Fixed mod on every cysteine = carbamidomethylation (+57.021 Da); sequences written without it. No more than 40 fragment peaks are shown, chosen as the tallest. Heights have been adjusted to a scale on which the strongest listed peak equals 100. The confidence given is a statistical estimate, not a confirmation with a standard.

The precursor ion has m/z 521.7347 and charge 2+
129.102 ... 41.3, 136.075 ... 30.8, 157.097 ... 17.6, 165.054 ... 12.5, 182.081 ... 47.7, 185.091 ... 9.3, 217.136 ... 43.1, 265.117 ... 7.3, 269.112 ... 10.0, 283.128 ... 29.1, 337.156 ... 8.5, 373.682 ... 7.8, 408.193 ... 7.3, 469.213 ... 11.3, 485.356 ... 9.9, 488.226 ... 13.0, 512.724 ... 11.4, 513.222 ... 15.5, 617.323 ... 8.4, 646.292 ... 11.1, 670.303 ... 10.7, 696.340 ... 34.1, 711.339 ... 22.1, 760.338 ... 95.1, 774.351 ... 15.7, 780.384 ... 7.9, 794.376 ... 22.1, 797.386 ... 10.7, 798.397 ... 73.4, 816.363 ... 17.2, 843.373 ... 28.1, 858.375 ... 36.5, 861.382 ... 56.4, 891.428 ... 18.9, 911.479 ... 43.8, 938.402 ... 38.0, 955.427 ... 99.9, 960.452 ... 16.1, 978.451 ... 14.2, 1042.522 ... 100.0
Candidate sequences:
1. SPM[+15.9949]RTGNTY - 99%
Mods: oxidation on M3
Monoisotopic mass: 1041.4549 Da
Error: -0.1 ppm
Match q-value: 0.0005
Protein: Histone-lysine N-methyltransferase 2A (KMT2A, Q03164)
Protein positions: 2211-2219
Observed mass: 1041.455 Da
Order taken from the database: T5-G6
Ion assignments: [(136.075, "imm(Y)"), (157.097, "a(2)"), (182.081, "y(1)"), (185.091, "b(2)"), (265.117, "y(2)-H2O"), (283.128, "y(2)"), (469.213, "y(8)-H2O²⁺"), (488.226, "b(4)"), (512.724, "parent-H2O²⁺"), (513.222, "parent-NH3²⁺"), (646.292, "b(6)"), (696.340, "b(7)-CH4SO"), (711.339, "y(6)"), (760.338, "b(7)"), (794.376, "y(7)-CH4SO"), (797.386, "b(8)-CH4SO"), (843.373, "b(8)-H2O"), (858.375, "y(7)"), (861.382, "b(8)"), (891.428, "y(8)-CH4SO"), (938.402, "y(8)-NH3"), (955.427, "y(8)")]

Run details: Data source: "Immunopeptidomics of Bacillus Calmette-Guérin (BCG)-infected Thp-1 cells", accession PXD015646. Experimental condition: organism: Homo sapiens infected with Mycobacterium bovis BCG; strain: THP-1; material: macrophage-like cells (PMA-differentiated); treatment: infection with BCG-GFP; extract: HLA class I-bound peptides (W6/32 immunoprecipitation); fraction: pooled odd HPLC fractions. Was there a digestion step? No, the peptides were measured without protease treatment. Instrument: Orbitrap Fusion Lumos.